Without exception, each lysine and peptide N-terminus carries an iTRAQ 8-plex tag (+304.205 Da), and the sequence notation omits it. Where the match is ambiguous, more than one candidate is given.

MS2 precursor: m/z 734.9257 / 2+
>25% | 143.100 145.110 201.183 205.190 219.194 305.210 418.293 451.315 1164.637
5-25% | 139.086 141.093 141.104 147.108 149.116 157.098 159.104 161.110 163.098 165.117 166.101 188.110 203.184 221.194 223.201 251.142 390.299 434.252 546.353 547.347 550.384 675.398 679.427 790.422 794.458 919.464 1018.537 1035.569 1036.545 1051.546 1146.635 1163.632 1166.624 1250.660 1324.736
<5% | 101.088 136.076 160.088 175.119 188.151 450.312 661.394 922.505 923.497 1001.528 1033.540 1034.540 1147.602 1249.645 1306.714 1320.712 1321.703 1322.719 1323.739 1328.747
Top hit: LQEDEVK (99%)
Calculated mass: 1467.8394 Da
Error: -1.8 ppm
Share of listed intensity explained: 28%
Backbone bonds with an ion: 6 of 6
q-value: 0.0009
Protein's organism: Acanthochromis polyacanthus
Observed mass: 1467.837 Da
Order taken from the database: none
Fragment ions: 305.210 = tag ion, 390.299 = a1, 418.293 = b1, 451.315 = y1, 546.353 = b2, 550.384 = y2, 675.398 = b3, 679.427 = y3, 790.422 = b4, 794.458 = y4, 919.464 = b5, 923.497 = y5, 1018.537 = b6, 1033.540 = y6-H2O, 1034.540 = y6-NH3, 1051.546 = y6

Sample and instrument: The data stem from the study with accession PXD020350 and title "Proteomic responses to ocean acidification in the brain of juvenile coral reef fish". Sample source (organism): Acanthochromis polyacanthus. The study examines how elevated CO2 (short-term, long-term developmental and inter-generational exposure) affects the brain proteome of 5-week-old juvenile spiny damselfish whose parents were either behaviourally sensitive or tolerant to elevated CO2. Pools of three brains per treatment and parental phenotype were labelled with iTRAQ 8-plex, giving two experiments (two family lines) each mixing four CO2 treatments for two parental phenotypes. Digest: trypsin. Mass spectrometer used: Q Exactive HF.